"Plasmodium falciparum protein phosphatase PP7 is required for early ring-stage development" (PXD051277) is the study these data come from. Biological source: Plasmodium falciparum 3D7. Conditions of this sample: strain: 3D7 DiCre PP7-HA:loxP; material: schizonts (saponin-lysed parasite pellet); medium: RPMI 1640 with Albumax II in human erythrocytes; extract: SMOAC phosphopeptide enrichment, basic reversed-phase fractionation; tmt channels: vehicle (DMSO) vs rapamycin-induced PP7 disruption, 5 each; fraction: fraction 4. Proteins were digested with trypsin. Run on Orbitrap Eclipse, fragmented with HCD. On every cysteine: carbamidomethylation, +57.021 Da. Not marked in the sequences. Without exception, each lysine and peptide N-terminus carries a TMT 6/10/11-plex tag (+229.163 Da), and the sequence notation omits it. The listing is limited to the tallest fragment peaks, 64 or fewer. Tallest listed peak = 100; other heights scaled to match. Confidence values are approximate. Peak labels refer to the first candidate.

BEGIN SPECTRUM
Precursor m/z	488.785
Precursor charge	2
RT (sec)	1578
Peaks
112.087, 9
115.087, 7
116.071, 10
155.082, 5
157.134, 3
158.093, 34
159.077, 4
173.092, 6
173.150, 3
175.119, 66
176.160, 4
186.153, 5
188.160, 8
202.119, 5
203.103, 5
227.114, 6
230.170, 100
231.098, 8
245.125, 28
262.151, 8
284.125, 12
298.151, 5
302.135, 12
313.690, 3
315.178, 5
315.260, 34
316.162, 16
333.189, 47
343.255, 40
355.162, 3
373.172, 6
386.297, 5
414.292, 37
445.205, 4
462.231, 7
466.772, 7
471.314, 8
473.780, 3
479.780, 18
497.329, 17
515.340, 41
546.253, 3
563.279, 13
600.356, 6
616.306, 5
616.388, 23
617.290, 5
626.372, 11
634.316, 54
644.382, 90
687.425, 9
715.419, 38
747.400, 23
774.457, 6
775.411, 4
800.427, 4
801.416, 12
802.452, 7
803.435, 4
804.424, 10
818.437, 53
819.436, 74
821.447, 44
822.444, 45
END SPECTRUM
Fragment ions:
175.119	y1+
262.151	y2+
333.189	y3+
462.231	y4+
563.279	y5+
634.316	y6+
343.255	b1+
414.292	b2+
515.340	b3+
644.382	b4+
715.419	b5+
802.452	b6+
158.093	y1-NH3+
245.125	y2-NH3+
315.178	y3-H2O+
316.162	y3-NH3+
445.205	y4-NH3+
546.253	y5-NH3+
616.306	y6-H2O+
617.290	y6-NH3+
497.329	b3-H2O+
626.372	b4-H2O+
315.260	a1+
386.297	a2+
616.388	a4+
687.425	a5+
774.457	a6+
479.780	prec-H2O++
155.082	int(AT-H2O)
159.077	int(AS)
173.092	int(AT)
203.103	int(TE-CO)
231.098	int(TE)
284.125	int(ATE-H2O)
302.135	int(ATE)
373.172	int(ATEA)
112.087	imm R-NH3
230.170	whole tag
Match: IATEASR (0.99)
PTMs: only the fixed ones
Elemental formula: C38[13C]4H74N11[15N]O14
Theoretical neutral mass: 975.5552 Da
Explained intensity: 70%
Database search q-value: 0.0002
Source protein: Histone H2B (PF3D7_1105100, Q8IIV1)
Location: 66-72